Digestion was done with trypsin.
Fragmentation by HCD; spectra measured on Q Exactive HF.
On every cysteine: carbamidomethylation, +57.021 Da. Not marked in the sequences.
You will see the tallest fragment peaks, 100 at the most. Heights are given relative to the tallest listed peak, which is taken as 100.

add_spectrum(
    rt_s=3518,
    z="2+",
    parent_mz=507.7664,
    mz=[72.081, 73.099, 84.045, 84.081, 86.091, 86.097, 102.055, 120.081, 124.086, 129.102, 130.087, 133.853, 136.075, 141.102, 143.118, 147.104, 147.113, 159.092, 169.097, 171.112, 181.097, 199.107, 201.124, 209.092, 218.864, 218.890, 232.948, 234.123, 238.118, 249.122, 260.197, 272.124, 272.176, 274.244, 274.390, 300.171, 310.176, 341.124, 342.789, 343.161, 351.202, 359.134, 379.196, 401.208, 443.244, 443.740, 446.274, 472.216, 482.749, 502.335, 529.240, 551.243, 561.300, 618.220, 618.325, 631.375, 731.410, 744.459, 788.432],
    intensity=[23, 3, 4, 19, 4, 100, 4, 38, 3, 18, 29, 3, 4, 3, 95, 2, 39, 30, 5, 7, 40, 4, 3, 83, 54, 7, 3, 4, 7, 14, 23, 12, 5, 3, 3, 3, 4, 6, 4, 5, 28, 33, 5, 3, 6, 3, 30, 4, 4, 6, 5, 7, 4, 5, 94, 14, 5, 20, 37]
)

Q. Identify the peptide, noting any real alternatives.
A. EPGLGDWLK
Confidence: almost certain, 99%

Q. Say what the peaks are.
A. {"imm(E-H2O)": 84.045, "imm(K-NH3)": 84.081, "imm(L/I)": 86.097, "a1": 102.055, "y1-H2O": 129.102, "y1-NH3": 130.087, "internal GL-CO": 143.118, "y1": 147.113, "imm(W)": 159.092, "internal GL": 171.112, "a2": 199.107, "b2-H2O": 209.092, "y2": 260.197, "internal WL-CO": 272.176, "internal WL": 300.171, "internal GLGD": 343.161, "internal GDW": 359.134, "b4-H2O": 379.196, "y8²⁺": 443.244, "y3": 446.274, "internal LGDW": 472.216, "b6-H2O": 551.243, "y4": 561.300, "y5": 618.325, "y6": 731.410, "y7": 788.432}